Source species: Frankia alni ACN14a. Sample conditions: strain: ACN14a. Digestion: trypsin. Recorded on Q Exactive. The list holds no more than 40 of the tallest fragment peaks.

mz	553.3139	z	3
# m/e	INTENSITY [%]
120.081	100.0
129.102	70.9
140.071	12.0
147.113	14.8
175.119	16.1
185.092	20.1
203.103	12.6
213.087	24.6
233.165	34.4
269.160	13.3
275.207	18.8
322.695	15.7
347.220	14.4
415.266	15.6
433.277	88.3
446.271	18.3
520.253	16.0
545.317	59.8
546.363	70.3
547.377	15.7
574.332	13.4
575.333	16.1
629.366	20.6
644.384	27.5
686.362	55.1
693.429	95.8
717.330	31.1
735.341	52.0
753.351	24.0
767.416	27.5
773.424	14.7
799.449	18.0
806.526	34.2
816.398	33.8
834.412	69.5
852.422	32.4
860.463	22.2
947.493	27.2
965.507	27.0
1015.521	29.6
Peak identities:
- imm. F, 120.081
- y6, 693.429
- y4, 433.277
- y1-H2O, 129.102
- y5, 546.363
- b9-H2O, 834.412
- b8-H2O, 735.341
- y7, 806.526
- b9, 852.422
- b10-H2O, 947.493
- b10, 965.507
- b2-H2O, 213.087
- b8, 753.351
- y12 2+, 629.366
- y2, 275.207
- b5-H2O, 520.253
- y4-H2O, 415.266
- y1, 147.113
- y6 2+, 347.220
- a2, 203.103
Possible peptides: {"ETVAHGGTVLFIGTKK": "high, 99%"}
PTMs: none
Formula: C75H124N20O22
Error: -0.0 ppm
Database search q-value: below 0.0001
Precursor neutral mass: 1656.920 Da